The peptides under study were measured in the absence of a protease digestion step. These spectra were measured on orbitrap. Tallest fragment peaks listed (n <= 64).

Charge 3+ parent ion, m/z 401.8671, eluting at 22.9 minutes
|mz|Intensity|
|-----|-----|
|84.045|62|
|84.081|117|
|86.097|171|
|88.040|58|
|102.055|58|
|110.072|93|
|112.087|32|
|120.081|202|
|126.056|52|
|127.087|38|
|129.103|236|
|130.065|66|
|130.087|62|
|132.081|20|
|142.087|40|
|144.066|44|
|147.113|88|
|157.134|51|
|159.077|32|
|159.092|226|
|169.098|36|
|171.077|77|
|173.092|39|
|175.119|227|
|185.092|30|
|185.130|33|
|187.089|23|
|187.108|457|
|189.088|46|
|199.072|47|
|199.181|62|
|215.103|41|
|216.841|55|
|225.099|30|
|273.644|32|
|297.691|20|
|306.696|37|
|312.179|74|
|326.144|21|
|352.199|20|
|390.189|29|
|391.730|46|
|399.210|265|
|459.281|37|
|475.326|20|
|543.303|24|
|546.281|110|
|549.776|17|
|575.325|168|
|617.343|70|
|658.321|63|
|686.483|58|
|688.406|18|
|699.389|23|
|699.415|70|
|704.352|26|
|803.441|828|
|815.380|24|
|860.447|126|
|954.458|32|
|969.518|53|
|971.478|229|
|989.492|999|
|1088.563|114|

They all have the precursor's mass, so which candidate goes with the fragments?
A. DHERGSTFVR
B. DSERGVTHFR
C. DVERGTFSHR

C
b and y ions that find a matching peak: 2 for A, 2 for B and 11 for C.

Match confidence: 99%
Marked peaks:
  84.05 immonium E-H2O
  88.04 a1
  102.06 immonium E
  110.07 immonium H
  112.09 immonium R-NH3
  120.08 immonium F
  159.08 int. GT
  175.12 y1
  187.11 a2
  215.10 b2
  225.10 int. SH
  273.64 y4(2+)
  312.18 y2
  399.21 y3
  546.28 y4
  658.32 b6
  704.35 y6
  860.45 y7
  971.48 y8-H2O
  989.49 y8
  1088.56 y9